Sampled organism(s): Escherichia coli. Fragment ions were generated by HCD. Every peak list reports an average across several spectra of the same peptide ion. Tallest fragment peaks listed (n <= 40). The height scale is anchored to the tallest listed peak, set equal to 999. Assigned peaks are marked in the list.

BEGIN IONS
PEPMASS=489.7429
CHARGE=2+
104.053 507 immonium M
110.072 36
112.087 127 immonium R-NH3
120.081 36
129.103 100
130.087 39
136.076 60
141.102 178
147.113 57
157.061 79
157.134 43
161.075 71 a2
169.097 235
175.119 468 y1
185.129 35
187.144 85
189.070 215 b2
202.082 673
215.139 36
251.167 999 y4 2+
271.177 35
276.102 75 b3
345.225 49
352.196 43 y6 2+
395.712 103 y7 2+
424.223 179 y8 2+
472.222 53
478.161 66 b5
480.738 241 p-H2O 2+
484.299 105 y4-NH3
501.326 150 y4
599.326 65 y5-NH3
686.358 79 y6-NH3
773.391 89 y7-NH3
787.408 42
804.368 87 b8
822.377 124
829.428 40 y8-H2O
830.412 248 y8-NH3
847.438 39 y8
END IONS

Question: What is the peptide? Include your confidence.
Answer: MGSSDGLRR
Match probability: 0.99
Not ruled out: none

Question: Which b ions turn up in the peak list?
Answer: b2, b3, b5 and b8.

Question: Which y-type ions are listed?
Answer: y1, y4, y6, y7 and y8.